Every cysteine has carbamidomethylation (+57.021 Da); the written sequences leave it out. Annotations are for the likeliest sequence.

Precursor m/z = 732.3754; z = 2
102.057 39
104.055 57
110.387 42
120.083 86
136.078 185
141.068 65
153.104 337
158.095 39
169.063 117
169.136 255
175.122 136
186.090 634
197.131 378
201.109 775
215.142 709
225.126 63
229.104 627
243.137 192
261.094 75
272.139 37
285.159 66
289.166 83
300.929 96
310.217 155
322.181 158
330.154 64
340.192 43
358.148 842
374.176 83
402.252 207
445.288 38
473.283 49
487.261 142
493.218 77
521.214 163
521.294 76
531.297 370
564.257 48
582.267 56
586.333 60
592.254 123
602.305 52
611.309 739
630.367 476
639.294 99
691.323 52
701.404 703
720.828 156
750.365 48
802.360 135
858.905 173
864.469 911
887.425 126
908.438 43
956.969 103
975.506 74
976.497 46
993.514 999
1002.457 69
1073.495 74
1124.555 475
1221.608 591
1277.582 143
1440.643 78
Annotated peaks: {"993.51": "y(8)", "864.47": "y(7)", "358.15": "PME internal", "201.11": "PM-28 internal", "611.31": "y(10)^2", "215.14": "a(2)", "701.40": "y(6)", "229.10": "PM internal", "1221.61": "y(10)", "630.37": "y(5)", "1124.56": "y(9)", "531.30": "y(4)", "402.25": "y(3)", "243.14": "b(2)", "136.08": "immonium Y", "521.21": "PMEY internal", "322.18": "b(3)-18", "175.12": "y(1)", "592.25": "PMEYA internal", "289.17": "y(2)", "261.09": "ME internal", "975.51": "y(8)-18", "225.13": "b(2)-18", "104.06": "immonium M", "582.27": "b(5)-18", "691.32": "PMEYAV internal", "602.31": "y(10)-18^2", "340.19": "b(3)", "102.06": "a(1)", "158.10": "y(1)-17", "272.14": "y(2)-17"}
Peptide: ELPMEYAVELNR
Posterior probability: 0.99
Alternatives: none
PTMs: none
Formula: C64H102N16O21S
Calculated monoisotopic mass: 1462.7126 Da
Matched intensity: 71%
Bonds covered: 10 of 11
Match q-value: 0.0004
Observed mass: 1462.736 Da
Residues whose order the peaks leave open: E1-L2
Likely also present: ANVPVLYYGFADHNDFQAR (3+, m/z 733.03): b(2) 186.09, b(3) 285.16, y(4) 521.29, y(6) 750.37, y(7) 887.43, y(8) 1002.46, y(9) 1073.50, y(11) 1277.58, y(12) 1440.64

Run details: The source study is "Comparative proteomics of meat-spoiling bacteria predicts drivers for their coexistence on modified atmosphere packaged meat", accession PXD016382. Proteins were digested with trypsin. For these measurements the instrument was Q Exactive HF-X and fragmentation was done by HCD.